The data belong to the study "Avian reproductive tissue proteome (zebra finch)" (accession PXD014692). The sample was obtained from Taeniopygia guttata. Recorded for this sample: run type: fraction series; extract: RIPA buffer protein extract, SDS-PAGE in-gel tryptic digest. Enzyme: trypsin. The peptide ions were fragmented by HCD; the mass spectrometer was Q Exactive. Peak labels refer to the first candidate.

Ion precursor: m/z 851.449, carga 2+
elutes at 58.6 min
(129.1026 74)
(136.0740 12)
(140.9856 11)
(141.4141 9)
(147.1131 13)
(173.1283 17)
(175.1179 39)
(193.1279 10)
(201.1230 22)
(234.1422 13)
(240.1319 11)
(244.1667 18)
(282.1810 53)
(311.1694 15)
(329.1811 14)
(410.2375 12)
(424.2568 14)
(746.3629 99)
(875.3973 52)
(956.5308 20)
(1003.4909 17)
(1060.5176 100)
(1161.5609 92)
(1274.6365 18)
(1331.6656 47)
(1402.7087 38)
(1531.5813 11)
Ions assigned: 175.1179: y1 +R, 746.3629: y6, 875.3973: y7 +E, 1003.4909: y8 +K, 1060.5176: y9 +G, 1161.5609: y10 +T, 1274.6365: y11 +L, 1331.6656: y12 +G, 1402.7087: y13 +A, 201.1230: b2 +VT, 956.5308: b10, 282.1810: b3-H2O, 410.2375: b5-H2O, 173.1283: a2, 329.1811: int(TVAG)
Proposed sequence: VTVAGLTGKEPVQC(+57.02)SR
Confidence: very strong
Molecular formula: C71H124N22O24S
Theoretical neutral mass: 1700.8880 Da
Explained intensity: 75%
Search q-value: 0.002
Protein's organism: Taeniopygia guttata
Observed mass: 1700.883 Da
Order taken from the database: V1-T2, P11-S15